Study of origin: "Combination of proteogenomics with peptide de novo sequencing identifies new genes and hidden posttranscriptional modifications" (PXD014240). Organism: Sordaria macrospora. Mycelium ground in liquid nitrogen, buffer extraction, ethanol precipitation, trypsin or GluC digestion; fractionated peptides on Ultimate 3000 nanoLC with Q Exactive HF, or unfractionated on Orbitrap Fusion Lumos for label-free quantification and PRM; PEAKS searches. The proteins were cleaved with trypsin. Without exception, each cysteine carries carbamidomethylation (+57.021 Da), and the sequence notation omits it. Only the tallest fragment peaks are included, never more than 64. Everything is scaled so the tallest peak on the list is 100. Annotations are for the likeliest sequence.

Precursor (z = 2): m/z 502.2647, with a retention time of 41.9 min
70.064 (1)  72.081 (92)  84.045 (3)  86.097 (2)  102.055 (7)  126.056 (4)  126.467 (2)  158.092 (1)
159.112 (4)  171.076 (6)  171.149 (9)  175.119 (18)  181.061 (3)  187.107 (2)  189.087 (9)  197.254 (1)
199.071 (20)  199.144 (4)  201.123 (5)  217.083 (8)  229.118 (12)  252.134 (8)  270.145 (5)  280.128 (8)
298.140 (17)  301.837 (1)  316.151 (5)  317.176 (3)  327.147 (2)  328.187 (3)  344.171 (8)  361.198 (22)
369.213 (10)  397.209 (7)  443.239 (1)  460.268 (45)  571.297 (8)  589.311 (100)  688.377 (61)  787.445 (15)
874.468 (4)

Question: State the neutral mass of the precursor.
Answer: (m/z − 1.00728) × 2 = 1002.515 Da.

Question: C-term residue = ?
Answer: Arginine, written R.

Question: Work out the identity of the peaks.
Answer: 175.119 (y1 +R), 361.198 (y2 +W), 460.268 (y3 +V), 589.311 (y4 +E), 688.377 (y5 +V), 787.445 (y6 +V), 217.083 (b2 +ES), 316.151 (b3 +V), 158.092 (y1-NH3), 344.171 (y2-NH3), 443.239 (y3-NH3), 571.297 (y4-H2O), 199.071 (b2-H2O), 298.140 (b3-H2O), 397.209 (b4-H2O), 102.055 (a1), 189.087 (a2), 159.112 (internal SV-CO), 171.149 (internal VV-CO), 187.107 (internal SV), 199.144 (internal VV), 201.123 (internal VE-CO), 229.118 (internal VE), 328.187 (internal VVE), 72.081 (immonium V), 84.045 (immonium E-H2O)

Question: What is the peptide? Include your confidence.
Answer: ESVVEVWR
P(correct): 0.99